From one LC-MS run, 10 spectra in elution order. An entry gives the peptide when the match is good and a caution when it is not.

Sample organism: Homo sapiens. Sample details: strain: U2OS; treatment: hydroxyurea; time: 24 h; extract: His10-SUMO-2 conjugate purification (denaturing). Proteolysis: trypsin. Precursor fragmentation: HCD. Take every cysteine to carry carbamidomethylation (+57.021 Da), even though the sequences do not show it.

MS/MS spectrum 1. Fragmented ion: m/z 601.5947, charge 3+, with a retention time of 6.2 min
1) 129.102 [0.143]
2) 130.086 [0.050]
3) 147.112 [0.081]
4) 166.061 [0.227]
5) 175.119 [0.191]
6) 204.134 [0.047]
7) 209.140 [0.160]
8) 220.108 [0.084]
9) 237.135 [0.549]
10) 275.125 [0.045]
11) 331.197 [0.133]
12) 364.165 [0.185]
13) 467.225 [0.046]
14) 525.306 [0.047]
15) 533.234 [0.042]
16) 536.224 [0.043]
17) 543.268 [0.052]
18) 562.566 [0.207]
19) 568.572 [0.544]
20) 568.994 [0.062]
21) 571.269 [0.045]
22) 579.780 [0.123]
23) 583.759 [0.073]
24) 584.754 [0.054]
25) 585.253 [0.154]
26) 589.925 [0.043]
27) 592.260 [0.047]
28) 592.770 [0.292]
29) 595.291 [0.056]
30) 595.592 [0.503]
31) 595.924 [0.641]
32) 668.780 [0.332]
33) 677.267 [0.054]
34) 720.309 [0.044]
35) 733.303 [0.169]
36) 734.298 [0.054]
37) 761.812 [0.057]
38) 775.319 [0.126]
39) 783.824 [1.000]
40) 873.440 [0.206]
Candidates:
  VHTEHRPYSCGDCGK: 90%
Annotation:
1) 129.102 [0.143] y1-H2O
2) 130.086 [0.050] y1-NH3
3) 147.112 [0.081] y1
4) 166.061 [0.227] ?
5) 175.119 [0.191] ?
6) 204.134 [0.047] y2
7) 209.140 [0.160] a2
8) 220.108 [0.084] ?
9) 237.135 [0.549] b2
10) 275.125 [0.045] ?
11) 331.197 [0.133] ?
12) 364.165 [0.185] y3
13) 467.225 [0.046] b4
14) 525.306 [0.047] ?
15) 533.234 [0.042] ?
16) 536.224 [0.043] ?
17) 543.268 [0.052] ?
18) 562.566 [0.207] ?
19) 568.572 [0.544] y14+++
20) 568.994 [0.062] ?
21) 571.269 [0.045] ?
22) 579.780 [0.123] ?
23) 583.759 [0.073] ?
24) 584.754 [0.054] ?
25) 585.253 [0.154] ?
26) 589.925 [0.043] ?
27) 592.260 [0.047] ?
28) 592.770 [0.292] ?
29) 595.291 [0.056] ?
30) 595.592 [0.503] precursor-H2O+++
31) 595.924 [0.641] precursor-NH3+++
32) 668.780 [0.332] y11++
33) 677.267 [0.054] ?
34) 720.309 [0.044] b12++
35) 733.303 [0.169] y12++
36) 734.298 [0.054] ?
37) 761.812 [0.057] ?
38) 775.319 [0.126] y13-NH3++
39) 783.824 [1.000] y13++
40) 873.440 [0.206] ?

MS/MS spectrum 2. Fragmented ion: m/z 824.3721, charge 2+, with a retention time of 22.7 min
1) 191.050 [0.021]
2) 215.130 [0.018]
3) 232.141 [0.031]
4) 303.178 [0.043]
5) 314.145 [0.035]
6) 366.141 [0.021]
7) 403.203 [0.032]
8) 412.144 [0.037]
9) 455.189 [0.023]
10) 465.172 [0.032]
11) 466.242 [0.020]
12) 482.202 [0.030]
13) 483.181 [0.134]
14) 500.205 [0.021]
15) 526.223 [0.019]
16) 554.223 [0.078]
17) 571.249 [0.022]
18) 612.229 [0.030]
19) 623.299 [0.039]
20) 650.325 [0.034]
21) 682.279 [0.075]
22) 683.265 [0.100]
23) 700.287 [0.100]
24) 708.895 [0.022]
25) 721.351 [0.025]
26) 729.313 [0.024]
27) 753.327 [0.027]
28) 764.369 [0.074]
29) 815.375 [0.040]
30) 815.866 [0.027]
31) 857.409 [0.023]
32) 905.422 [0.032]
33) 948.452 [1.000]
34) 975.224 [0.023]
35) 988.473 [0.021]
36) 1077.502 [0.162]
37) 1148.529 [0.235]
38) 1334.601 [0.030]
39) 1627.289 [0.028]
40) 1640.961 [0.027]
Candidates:
  AAGNGEAEPSGGPSYAGR: 99%
Annotation:
1) 191.050 [0.021] ?
2) 215.130 [0.018] ?
3) 232.141 [0.031] y2
4) 303.178 [0.043] y3
5) 314.145 [0.035] b4
6) 366.141 [0.021] ?
7) 403.203 [0.032] ?
8) 412.144 [0.037] ?
9) 455.189 [0.023] ?
10) 465.172 [0.032] ?
11) 466.242 [0.020] y4
12) 482.202 [0.030] b6-H2O
13) 483.181 [0.134] b6-NH3
14) 500.205 [0.021] b6
15) 526.223 [0.019] ?
16) 554.223 [0.078] b7-NH3
17) 571.249 [0.022] b7
18) 612.229 [0.030] ?
19) 623.299 [0.039] ?
20) 650.325 [0.034] y6
21) 682.279 [0.075] b8-H2O
22) 683.265 [0.100] b8-NH3
23) 700.287 [0.100] b8
24) 708.895 [0.022] ?
25) 721.351 [0.025] ?
26) 729.313 [0.024] ?
27) 753.327 [0.027] y16++
28) 764.369 [0.074] y8
29) 815.375 [0.040] precursor-H2O++
30) 815.866 [0.027] precursor-NH3++
31) 857.409 [0.023] ?
32) 905.422 [0.032] ?
33) 948.452 [1.000] y10
34) 975.224 [0.023] ?
35) 988.473 [0.021] ?
36) 1077.502 [0.162] y11
37) 1148.529 [0.235] y12
38) 1334.601 [0.030] y14
39) 1627.289 [0.028] ?
40) 1640.961 [0.027] ?

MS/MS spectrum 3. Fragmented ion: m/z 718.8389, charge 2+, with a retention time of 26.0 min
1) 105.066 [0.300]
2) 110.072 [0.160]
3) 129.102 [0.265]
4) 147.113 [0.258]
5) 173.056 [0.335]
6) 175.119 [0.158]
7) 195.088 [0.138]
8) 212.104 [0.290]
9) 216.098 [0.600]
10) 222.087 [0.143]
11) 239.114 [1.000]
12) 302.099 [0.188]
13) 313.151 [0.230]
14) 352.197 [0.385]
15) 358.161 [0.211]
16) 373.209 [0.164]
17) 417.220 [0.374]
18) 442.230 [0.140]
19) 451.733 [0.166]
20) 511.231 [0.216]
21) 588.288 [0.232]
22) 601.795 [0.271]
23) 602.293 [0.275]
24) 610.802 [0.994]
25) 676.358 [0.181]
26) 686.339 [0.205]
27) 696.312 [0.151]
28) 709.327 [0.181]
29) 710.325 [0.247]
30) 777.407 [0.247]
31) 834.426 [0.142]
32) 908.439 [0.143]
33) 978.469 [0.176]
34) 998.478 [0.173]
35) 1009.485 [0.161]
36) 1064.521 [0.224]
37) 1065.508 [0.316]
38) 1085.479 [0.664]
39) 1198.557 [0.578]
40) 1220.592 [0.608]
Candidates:
  SQPNTMTSLQNSK isolated at M+1: 65%
  SQ[+0.9840]PNTMTSLQNSK: 25%
Annotation for the first candidate:
1) 105.066 [0.300] ?
2) 110.072 [0.160] ?
3) 129.102 [0.265] y1-H2O
4) 147.113 [0.258] y1
5) 173.056 [0.335] ?
6) 175.119 [0.158] ?
7) 195.088 [0.138] ?
8) 212.104 [0.290] ?
9) 216.098 [0.600] b2
10) 222.087 [0.143] ?
11) 239.114 [1.000] ?
12) 302.099 [0.188] ?
13) 313.151 [0.230] b3
14) 352.197 [0.385] ?
15) 358.161 [0.211] ?
16) 373.209 [0.164] ?
17) 417.220 [0.374] ?
18) 442.230 [0.140] ?
19) 451.733 [0.166] ?
20) 511.231 [0.216] ?
21) 588.288 [0.232] ?
22) 601.795 [0.271] y11-H2O++
23) 602.293 [0.275] y11-NH3++
24) 610.802 [0.994] y11++
25) 676.358 [0.181] y6
26) 686.339 [0.205] ?
27) 696.312 [0.151] ?
28) 709.327 [0.181] ?
29) 710.325 [0.247] ?
30) 777.407 [0.247] y7
31) 834.426 [0.142] ?
32) 908.439 [0.143] y8
33) 978.469 [0.176] ?
34) 998.478 [0.173] ?
35) 1009.485 [0.161] y9
36) 1064.521 [0.224] ?
37) 1065.508 [0.316] ?
38) 1085.479 [0.664] ?
39) 1198.557 [0.578] ?
40) 1220.592 [0.608] y11

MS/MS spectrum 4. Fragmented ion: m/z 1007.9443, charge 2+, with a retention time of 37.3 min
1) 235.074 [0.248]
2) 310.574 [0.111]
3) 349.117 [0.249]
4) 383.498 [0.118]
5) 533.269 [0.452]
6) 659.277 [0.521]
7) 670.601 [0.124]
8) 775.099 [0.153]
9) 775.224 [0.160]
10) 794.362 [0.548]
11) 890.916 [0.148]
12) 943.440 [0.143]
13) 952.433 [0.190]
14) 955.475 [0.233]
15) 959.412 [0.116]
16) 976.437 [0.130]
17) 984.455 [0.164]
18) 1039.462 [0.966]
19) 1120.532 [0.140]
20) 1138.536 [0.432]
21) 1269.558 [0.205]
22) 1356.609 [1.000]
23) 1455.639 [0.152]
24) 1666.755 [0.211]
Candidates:
  SM[+15.9949]NPNVSMVSSASSSPSSSR: 90%
Annotation:
1) 235.074 [0.248] b2
2) 310.574 [0.111] ?
3) 349.117 [0.249] b3
4) 383.498 [0.118] ?
5) 533.269 [0.452] y5
6) 659.277 [0.521] b6
7) 670.601 [0.124] ?
8) 775.099 [0.153] ?
9) 775.224 [0.160] ?
10) 794.362 [0.548] y8
11) 890.916 [0.148] y18++
12) 943.440 [0.143] ?
13) 952.433 [0.190] y10
14) 955.475 [0.233] ?
15) 959.412 [0.116] b9-NH3
16) 976.437 [0.130] b9
17) 984.455 [0.164] ?
18) 1039.462 [0.966] y11
19) 1120.532 [0.140] y12-H2O
20) 1138.536 [0.432] y12
21) 1269.558 [0.205] y13
22) 1356.609 [1.000] y14
23) 1455.639 [0.152] ?
24) 1666.755 [0.211] y17

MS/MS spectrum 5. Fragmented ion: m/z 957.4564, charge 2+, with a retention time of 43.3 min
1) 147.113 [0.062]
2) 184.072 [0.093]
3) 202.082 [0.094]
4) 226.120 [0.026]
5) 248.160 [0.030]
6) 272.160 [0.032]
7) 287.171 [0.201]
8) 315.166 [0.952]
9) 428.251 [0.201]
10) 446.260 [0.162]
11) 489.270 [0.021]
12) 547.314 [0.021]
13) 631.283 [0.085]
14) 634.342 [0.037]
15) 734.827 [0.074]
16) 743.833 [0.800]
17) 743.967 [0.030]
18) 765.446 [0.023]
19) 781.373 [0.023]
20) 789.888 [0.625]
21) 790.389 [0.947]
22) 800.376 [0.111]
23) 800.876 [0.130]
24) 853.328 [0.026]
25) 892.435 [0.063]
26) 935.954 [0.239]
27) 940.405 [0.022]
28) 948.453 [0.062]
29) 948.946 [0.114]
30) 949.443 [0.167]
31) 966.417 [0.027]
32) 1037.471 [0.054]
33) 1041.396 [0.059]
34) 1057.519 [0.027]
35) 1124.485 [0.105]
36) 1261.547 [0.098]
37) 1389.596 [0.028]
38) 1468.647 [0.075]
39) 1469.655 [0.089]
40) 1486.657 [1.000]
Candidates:
  [+43.0058]-SALIPQHSAGCDSTPTTK: 99%
Annotation:
1) 147.113 [0.062] y1
2) 184.072 [0.093] b2-H2O
3) 202.082 [0.094] b2
4) 226.120 [0.026] int(PQ)
5) 248.160 [0.030] y2
6) 272.160 [0.032] ?
7) 287.171 [0.201] a3
8) 315.166 [0.952] b3
9) 428.251 [0.201] b4
10) 446.260 [0.162] y4
11) 489.270 [0.021] ?
12) 547.314 [0.021] y5
13) 631.283 [0.085] y12++
14) 634.342 [0.037] y6
15) 734.827 [0.074] b14++
16) 743.833 [0.800] y14++
17) 743.967 [0.030] ?
18) 765.446 [0.023] ?
19) 781.373 [0.023] ?
20) 789.888 [0.625] ?
21) 790.389 [0.947] ?
22) 800.376 [0.111] y15++
23) 800.876 [0.130] y15++ isotope
24) 853.328 [0.026] ?
25) 892.435 [0.063] y17++
26) 935.954 [0.239] ?
27) 940.405 [0.022] ?
28) 948.453 [0.062] precursor-H2O++
29) 948.946 [0.114] precursor-NH3++
30) 949.443 [0.167] precursor-NH3++ isotope
31) 966.417 [0.027] y9
32) 1037.471 [0.054] ?
33) 1041.396 [0.059] ?
34) 1057.519 [0.027] ?
35) 1124.485 [0.105] y11
36) 1261.547 [0.098] y12
37) 1389.596 [0.028] y13
38) 1468.647 [0.075] b14
39) 1469.655 [0.089] b14 isotope
40) 1486.657 [1.000] y14

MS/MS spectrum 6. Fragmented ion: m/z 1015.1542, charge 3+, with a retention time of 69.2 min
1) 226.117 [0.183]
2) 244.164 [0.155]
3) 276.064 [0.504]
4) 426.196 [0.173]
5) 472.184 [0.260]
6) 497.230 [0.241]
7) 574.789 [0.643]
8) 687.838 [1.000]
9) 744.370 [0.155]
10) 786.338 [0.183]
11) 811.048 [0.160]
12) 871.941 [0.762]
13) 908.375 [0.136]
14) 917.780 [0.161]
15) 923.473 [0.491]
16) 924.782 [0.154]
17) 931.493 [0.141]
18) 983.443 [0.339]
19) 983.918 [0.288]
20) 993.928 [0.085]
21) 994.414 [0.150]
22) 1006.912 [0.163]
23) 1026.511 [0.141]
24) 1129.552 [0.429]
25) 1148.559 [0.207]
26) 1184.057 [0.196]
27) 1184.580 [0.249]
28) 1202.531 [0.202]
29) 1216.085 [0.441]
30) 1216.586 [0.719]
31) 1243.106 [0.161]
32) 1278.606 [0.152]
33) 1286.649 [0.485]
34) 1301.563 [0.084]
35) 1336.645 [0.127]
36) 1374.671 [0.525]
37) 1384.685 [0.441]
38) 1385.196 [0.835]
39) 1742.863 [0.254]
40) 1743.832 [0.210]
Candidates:
  DCPVSNINNSSIPSALPEPM[+15.9949]TASEAAARK: 90%
Annotation:
1) 226.117 [0.183] ?
2) 244.164 [0.155] ?
3) 276.064 [0.504] b2
4) 426.196 [0.173] ?
5) 472.184 [0.260] b4
6) 497.230 [0.241] ?
7) 574.789 [0.643] y11++
8) 687.838 [1.000] y13++
9) 744.370 [0.155] y14++
10) 786.338 [0.183] b7
11) 811.048 [0.160] ?
12) 871.941 [0.762] y17++
13) 908.375 [0.136] ?
14) 917.780 [0.161] ?
15) 923.473 [0.491] ?
16) 924.782 [0.154] ?
17) 931.493 [0.141] ?
18) 983.443 [0.339] ?
19) 983.918 [0.288] ?
20) 993.928 [0.085] ?
21) 994.414 [0.150] ?
22) 1006.912 [0.163] ?
23) 1026.511 [0.141] ?
24) 1129.552 [0.429] y22++
25) 1148.559 [0.207] y11
26) 1184.057 [0.196] ?
27) 1184.580 [0.249] ?
28) 1202.531 [0.202] ?
29) 1216.085 [0.441] ?
30) 1216.586 [0.719] ?
31) 1243.106 [0.161] y24++
32) 1278.606 [0.152] ?
33) 1286.649 [0.485] y25++
34) 1301.563 [0.084] b12
35) 1336.645 [0.127] ?
36) 1374.671 [0.525] y13
37) 1384.685 [0.441] y27++
38) 1385.196 [0.835] y27++ isotope
39) 1742.863 [0.254] y17
40) 1743.832 [0.210] ?

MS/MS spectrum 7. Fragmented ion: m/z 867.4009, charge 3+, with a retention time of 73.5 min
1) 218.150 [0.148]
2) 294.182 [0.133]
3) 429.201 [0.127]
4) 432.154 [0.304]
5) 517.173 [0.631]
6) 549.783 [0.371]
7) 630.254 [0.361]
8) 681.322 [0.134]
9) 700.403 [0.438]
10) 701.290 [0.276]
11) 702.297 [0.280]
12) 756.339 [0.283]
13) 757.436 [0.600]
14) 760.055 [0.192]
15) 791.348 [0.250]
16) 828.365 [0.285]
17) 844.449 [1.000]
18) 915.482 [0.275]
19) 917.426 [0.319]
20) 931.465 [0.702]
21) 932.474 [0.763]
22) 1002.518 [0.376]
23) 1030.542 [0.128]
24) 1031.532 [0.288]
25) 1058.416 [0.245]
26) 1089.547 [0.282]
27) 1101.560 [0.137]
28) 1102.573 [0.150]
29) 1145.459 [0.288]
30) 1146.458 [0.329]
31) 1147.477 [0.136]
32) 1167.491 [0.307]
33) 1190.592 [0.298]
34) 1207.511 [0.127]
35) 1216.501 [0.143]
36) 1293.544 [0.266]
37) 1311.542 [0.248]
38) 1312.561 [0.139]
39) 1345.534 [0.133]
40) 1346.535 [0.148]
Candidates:
  [+43.0058]-ECVAPHMADIGSVTSSASGPAQSVAK: 90%
Annotation:
1) 218.150 [0.148] y2
2) 294.182 [0.133] ?
3) 429.201 [0.127] ?
4) 432.154 [0.304] b3
5) 517.173 [0.631] ?
6) 549.783 [0.371] ?
7) 630.254 [0.361] ?
8) 681.322 [0.134] ?
9) 700.403 [0.438] y7
10) 701.290 [0.276] ?
11) 702.297 [0.280] ?
12) 756.339 [0.283] b14++
13) 757.436 [0.600] ?
14) 760.055 [0.192] ?
15) 791.348 [0.250] ?
16) 828.365 [0.285] ?
17) 844.449 [1.000] y9
18) 915.482 [0.275] y10
19) 917.426 [0.319] ?
20) 931.465 [0.702] ?
21) 932.474 [0.763] y20++
22) 1002.518 [0.376] y11
23) 1030.542 [0.128] ?
24) 1031.532 [0.288] ?
25) 1058.416 [0.245] ?
26) 1089.547 [0.282] y12
27) 1101.560 [0.137] ?
28) 1102.573 [0.150] ?
29) 1145.459 [0.288] ?
30) 1146.458 [0.329] ?
31) 1147.477 [0.136] ?
32) 1167.491 [0.307] b10
33) 1190.592 [0.298] y13
34) 1207.511 [0.127] ?
35) 1216.501 [0.143] ?
36) 1293.544 [0.266] b12-H2O
37) 1311.542 [0.248] b12
38) 1312.561 [0.139] ?
39) 1345.534 [0.133] ?
40) 1346.535 [0.148] ?

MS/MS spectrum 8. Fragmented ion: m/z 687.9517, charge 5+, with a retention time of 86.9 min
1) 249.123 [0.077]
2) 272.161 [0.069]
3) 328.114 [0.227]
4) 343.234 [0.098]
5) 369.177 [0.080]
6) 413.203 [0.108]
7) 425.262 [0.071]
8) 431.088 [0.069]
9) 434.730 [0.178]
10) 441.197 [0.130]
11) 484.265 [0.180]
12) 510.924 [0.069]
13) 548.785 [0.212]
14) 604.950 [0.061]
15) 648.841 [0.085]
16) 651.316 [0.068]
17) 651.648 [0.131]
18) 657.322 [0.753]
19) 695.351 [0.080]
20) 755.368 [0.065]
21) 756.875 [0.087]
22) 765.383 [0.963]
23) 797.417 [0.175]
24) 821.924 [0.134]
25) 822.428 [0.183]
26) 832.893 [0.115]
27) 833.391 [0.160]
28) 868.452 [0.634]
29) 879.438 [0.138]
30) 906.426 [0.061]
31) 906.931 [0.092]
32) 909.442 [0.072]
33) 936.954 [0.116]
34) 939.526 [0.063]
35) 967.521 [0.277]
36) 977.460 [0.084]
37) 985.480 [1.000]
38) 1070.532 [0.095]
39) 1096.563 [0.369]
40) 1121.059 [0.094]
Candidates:
  LIRDSPDAVEVTGLPDDIPFRNPNTYDIHR: 90%
Annotation:
1) 249.123 [0.077] ?
2) 272.161 [0.069] int(TGL)
3) 328.114 [0.227] int(PDD)
4) 343.234 [0.098] ?
5) 369.177 [0.080] ?
6) 413.203 [0.108] ?
7) 425.262 [0.071] y3
8) 431.088 [0.069] ?
9) 434.730 [0.178] b8++
10) 441.197 [0.130] int(LPDD)
11) 484.265 [0.180] b9++
12) 510.924 [0.069] ?
13) 548.785 [0.212] b10++
14) 604.950 [0.061] ?
15) 648.841 [0.085] b12++
16) 651.316 [0.068] ?
17) 651.648 [0.131] ?
18) 657.322 [0.753] y16+++
19) 695.351 [0.080] ?
20) 755.368 [0.065] ?
21) 756.875 [0.087] y12-NH3++
22) 765.383 [0.963] y12++
23) 797.417 [0.175] b7
24) 821.924 [0.134] y13++
25) 822.428 [0.183] y13++ isotope
26) 832.893 [0.115] ?
27) 833.391 [0.160] ?
28) 868.452 [0.634] b8
29) 879.438 [0.138] y14++
30) 906.426 [0.061] ?
31) 906.931 [0.092] ?
32) 909.442 [0.072] ?
33) 936.954 [0.116] y15++
34) 939.526 [0.063] a9
35) 967.521 [0.277] b9
36) 977.460 [0.084] ?
37) 985.480 [1.000] y16++
38) 1070.532 [0.095] y18++
39) 1096.563 [0.369] b10
40) 1121.059 [0.094] y19++

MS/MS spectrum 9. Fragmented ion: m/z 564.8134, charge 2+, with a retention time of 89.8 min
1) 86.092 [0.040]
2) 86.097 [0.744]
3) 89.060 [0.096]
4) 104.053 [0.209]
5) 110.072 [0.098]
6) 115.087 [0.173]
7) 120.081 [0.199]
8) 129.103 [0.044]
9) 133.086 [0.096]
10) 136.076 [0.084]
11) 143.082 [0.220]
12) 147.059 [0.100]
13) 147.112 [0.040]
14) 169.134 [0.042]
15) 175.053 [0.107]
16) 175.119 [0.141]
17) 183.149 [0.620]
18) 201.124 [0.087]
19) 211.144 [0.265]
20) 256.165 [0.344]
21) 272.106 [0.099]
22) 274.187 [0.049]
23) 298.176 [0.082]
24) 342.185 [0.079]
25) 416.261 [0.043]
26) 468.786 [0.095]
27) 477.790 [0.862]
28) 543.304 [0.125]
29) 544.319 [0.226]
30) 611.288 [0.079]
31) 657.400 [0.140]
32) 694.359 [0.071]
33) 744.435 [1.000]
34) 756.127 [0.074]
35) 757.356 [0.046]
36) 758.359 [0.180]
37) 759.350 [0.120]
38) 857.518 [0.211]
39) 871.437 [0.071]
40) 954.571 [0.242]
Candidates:
  [+43.0058]-MPISLQQIR: 99%
Annotation:
1) 86.092 [0.040] ?
2) 86.097 [0.744] imm(L/I)
3) 89.060 [0.096] ?
4) 104.053 [0.209] imm(M)
5) 110.072 [0.098] ?
6) 115.087 [0.173] ?
7) 120.081 [0.199] ?
8) 129.103 [0.044] ?
9) 133.086 [0.096] ?
10) 136.076 [0.084] ?
11) 143.082 [0.220] ?
12) 147.059 [0.100] a1
13) 147.112 [0.040] ?
14) 169.134 [0.042] ?
15) 175.053 [0.107] b1
16) 175.119 [0.141] y1
17) 183.149 [0.620] int(PI-CO)
18) 201.124 [0.087] int(IS)
19) 211.144 [0.265] int(PI)
20) 256.165 [0.344] ?
21) 272.106 [0.099] b2
22) 274.187 [0.049] ?
23) 298.176 [0.082] int(PIS)
24) 342.185 [0.079] ?
25) 416.261 [0.043] y3
26) 468.786 [0.095] y8-H2O++
27) 477.790 [0.862] y8++
28) 543.304 [0.125] ?
29) 544.319 [0.226] y4
30) 611.288 [0.079] ?
31) 657.400 [0.140] y5
32) 694.359 [0.071] ?
33) 744.435 [1.000] y6
34) 756.127 [0.074] ?
35) 757.356 [0.046] ?
36) 758.359 [0.180] ?
37) 759.350 [0.120] ?
38) 857.518 [0.211] y7
39) 871.437 [0.071] ?
40) 954.571 [0.242] y8

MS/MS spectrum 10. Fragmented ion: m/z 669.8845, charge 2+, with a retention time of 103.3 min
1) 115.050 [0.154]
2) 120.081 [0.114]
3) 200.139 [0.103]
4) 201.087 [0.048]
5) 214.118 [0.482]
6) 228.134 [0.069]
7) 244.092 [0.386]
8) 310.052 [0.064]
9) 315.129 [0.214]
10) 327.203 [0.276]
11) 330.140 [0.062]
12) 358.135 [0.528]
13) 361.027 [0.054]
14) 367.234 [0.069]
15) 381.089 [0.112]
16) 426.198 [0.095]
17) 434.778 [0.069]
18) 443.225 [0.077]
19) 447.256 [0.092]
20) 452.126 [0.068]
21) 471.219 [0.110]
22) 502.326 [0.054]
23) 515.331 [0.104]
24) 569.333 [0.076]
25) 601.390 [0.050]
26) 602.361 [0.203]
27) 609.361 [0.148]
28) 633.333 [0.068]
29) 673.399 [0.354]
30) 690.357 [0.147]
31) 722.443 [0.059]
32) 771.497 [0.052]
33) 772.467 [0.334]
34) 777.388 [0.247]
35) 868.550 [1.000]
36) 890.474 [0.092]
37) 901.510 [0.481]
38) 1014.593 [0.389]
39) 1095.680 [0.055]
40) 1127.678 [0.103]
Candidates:
  [+43.0058]-AENIPAVVIEIK: 99%
Annotation:
1) 115.050 [0.154] b1
2) 120.081 [0.114] ?
3) 200.139 [0.103] ?
4) 201.087 [0.048] ?
5) 214.118 [0.482] ?
6) 228.134 [0.069] ?
7) 244.092 [0.386] b2
8) 310.052 [0.064] ?
9) 315.129 [0.214] ?
10) 327.203 [0.276] ?
11) 330.140 [0.062] a3
12) 358.135 [0.528] b3
13) 361.027 [0.054] ?
14) 367.234 [0.069] int(PAVV)
15) 381.089 [0.112] ?
16) 426.198 [0.095] ?
17) 434.778 [0.069] y8++
18) 443.225 [0.077] a4
19) 447.256 [0.092] ?
20) 452.126 [0.068] ?
21) 471.219 [0.110] b4
22) 502.326 [0.054] y4
23) 515.331 [0.104] ?
24) 569.333 [0.076] ?
25) 601.390 [0.050] y5
26) 602.361 [0.203] ?
27) 609.361 [0.148] int(PAVVIE)
28) 633.333 [0.068] ?
29) 673.399 [0.354] ?
30) 690.357 [0.147] ?
31) 722.443 [0.059] ?
32) 771.497 [0.052] y7
33) 772.467 [0.334] ?
34) 777.388 [0.247] ?
35) 868.550 [1.000] y8
36) 890.474 [0.092] ?
37) 901.510 [0.481] ?
38) 1014.593 [0.389] ?
39) 1095.680 [0.055] y10
40) 1127.678 [0.103] ?